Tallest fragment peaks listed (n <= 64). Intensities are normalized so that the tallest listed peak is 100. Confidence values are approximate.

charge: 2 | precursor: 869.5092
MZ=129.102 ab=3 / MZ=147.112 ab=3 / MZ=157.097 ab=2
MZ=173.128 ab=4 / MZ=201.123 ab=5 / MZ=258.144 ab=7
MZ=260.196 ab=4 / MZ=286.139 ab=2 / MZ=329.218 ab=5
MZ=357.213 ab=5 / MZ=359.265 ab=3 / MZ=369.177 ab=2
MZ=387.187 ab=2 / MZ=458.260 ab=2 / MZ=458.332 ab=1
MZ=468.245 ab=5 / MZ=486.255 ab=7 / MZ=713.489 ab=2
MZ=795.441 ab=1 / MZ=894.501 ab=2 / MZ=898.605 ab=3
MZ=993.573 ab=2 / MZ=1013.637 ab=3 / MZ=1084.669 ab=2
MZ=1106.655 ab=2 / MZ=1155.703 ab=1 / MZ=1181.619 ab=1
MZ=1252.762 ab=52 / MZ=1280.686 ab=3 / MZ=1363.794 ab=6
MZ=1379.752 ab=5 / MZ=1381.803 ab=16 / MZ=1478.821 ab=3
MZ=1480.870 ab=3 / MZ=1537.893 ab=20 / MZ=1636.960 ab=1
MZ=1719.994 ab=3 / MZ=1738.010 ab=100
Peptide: TVGVEPAADGKGVVVVIK, probability 99%
PTMs: none
Chemical formula: C78H136N20O24
Precursor error: +0.1 ppm
Backbone bonds with an ion: 15 of 17
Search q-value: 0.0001
From protein: Large ribosomal subunit protein eL28 (RPL28, P46779)
Residues: 48-65
Peak annotations: {"147.112": "y1", "260.196": "y2", "359.265": "y3", "458.332": "y4", "713.489": "y7", "898.605": "y9", "1013.637": "y10", "1084.669": "y11", "1155.703": "y12", "1252.762": "y13", "1381.803": "y14", "1480.870": "y15", "1537.893": "y16", "1636.960": "y17", "201.123": "b2", "258.144": "b3", "357.213": "b4", "486.255": "b5", "1181.619": "b13", "1280.686": "b14", "1379.752": "b15", "1478.821": "b16", "129.102": "y1-H2O", "1363.794": "y14-H2O", "468.245": "b5-H2O", "173.128": "a2", "329.218": "a4", "458.260": "a5", "1738.010": "p", "157.097": "VG internal", "286.139": "GVE internal", "369.177": "EPAA internal"}

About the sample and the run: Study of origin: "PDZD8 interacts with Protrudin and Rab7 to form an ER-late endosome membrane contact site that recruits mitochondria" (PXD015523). Biological source: Homo sapiens. The proteins had been digested by trypsin. Measurements were performed with Q Exactive Plus as the instrument. The peak lists were processed by MaxQuant, which moves fragments of known charge to their 1+ m/z.